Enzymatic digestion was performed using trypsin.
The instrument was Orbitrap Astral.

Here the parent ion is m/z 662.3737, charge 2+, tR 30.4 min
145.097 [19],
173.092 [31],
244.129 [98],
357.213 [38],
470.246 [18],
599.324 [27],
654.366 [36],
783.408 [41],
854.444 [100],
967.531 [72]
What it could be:
1) TAALLAEALHASR - very strong, 99%
Mods: none | Explained intensity: 94% | Bond coverage: 7 of 12 | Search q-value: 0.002
Marked peaks: 470.246 [y4], 654.366 [y6 +AL], 783.408 [y7 +E], 854.444 [y8 +A], 967.531 [y9 +L], 173.092 [b2 +TA], 244.129 [b3 +A], 357.213 [b4 +L], 145.097 [a2]